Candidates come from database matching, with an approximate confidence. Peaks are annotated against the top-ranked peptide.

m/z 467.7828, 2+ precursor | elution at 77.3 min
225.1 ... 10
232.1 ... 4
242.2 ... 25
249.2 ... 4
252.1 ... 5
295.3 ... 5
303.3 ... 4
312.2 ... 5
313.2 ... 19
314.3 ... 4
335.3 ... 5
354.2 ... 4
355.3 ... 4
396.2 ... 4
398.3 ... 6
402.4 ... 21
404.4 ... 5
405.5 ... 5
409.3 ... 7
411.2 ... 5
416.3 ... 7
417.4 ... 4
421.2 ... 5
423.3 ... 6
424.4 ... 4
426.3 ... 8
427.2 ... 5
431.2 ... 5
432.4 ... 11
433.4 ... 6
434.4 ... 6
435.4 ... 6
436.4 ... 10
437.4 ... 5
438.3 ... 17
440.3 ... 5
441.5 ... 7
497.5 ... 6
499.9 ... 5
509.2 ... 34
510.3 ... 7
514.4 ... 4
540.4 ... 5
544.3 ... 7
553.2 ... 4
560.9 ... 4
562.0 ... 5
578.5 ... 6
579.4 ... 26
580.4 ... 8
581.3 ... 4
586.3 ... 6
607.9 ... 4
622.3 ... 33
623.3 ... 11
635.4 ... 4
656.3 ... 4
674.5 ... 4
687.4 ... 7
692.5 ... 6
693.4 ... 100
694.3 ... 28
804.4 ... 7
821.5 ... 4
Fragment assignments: 252.1: y2 | 438.3: y3 | 509.2: y4 | 622.3: y5 | 693.4: y6 | 821.5: y7 | 242.2: b2 | 313.2: b3 | 426.3: b4 | 421.2: y3-NH3 | 804.4: y7-NH3 | 225.1: b2-NH3 | 295.3: b3-H2O | 409.3: b4-NH3 | 510.3: y4 isotope | 623.3: y5 isotope | 694.3: y6 isotope
Rank 1: IQAIAWAR(+6.02)
Chance of being right: 99%
Modifications: a heavy SILAC label on R8
From protein: CTP synthase 1 (CTPS1, P17812)
Position in protein: 382-389
Protein's organism: Homo sapiens
Residues whose order the peaks leave open: A7-R8

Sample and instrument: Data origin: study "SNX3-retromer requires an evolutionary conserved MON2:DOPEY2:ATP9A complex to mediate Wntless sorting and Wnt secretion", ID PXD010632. Sample from Homo sapiens. Sample details: strain: RPE-1; material: cell lysate; extract: GFP nanotrap immunoprecipitation; silac channels: GFP (light), GFP-SNX3 (medium), GFP-SNX12 (heavy). Enzyme: trypsin. MS/MS on LTQ Orbitrap Velos, fragmentation by CID. The fragment scans are low resolution (about ±0.5 m/z).